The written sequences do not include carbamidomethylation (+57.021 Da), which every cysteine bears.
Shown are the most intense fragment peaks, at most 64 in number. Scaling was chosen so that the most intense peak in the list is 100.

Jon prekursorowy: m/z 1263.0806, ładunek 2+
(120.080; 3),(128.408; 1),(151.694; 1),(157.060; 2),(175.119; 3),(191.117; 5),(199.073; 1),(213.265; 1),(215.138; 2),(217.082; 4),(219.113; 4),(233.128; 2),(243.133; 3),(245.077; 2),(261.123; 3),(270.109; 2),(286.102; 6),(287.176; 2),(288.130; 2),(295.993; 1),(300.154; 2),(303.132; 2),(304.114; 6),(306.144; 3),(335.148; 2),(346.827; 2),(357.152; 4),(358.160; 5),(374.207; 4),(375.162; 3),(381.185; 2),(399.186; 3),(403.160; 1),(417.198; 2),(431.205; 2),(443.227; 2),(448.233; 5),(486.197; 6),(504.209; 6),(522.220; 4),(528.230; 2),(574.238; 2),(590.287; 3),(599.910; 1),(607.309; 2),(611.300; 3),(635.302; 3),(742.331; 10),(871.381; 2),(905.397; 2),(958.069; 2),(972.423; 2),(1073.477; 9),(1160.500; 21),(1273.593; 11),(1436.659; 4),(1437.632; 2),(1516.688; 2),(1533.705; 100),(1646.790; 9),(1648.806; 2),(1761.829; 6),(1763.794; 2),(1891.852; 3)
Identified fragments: 175.119 is y1 +R; 335.148 is y2 +C; 448.233 is y3 +L; 611.300 is y4 +Y; 742.331 is y5 +M; 871.381 is y6 +E; 972.423 is y7 +T; 1073.477 is y8 +T; 1160.500 is y9 +S; 1273.593 is y10 +L; 1436.659 is y11 +Y; 1533.705 is y12 +P; 1646.790 is y13 +L; 1761.829 is y14 +D; 219.113 is b2 +AF; 306.144 is b3 +S; 522.220 is b5 +SE; 635.302 is b6 +I; 431.205 is y3-NH3; 1516.688 is y12-NH3; 288.130 is b3-H2O; 375.162 is b4-H2O; 504.209 is b5-H2O; 191.117 is a2; 607.309 is a6; 199.073 is SE-H2O internal; 215.138 is EI-CO internal; 217.082 is SE internal; 233.128 is PY-CO internal; 243.133 is EI internal; 245.077 is ED internal; 261.123 is PY internal; 286.102 is SSE-H2O internal; 304.114 is SSE internal; 358.160 is IED internal; 374.207 is LPY internal; 417.198 is SSEI internal; 120.080 is F immonium
Shortlist:
1. AFSSEIEDLPYLSTTEMYLCR (confident, 99%)
PTMs: only the fixed ones
Formula: C111H169N25O38S2
Bond coverage: 18 of 20
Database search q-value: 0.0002
Residues whose order the peaks leave open: A1-F2, S4-E5

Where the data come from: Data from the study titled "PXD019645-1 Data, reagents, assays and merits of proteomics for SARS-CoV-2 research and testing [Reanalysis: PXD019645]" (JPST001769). The peptides come from proteins digested with trypsin. Spectra were acquired on Orbitrap Fusion Lumos.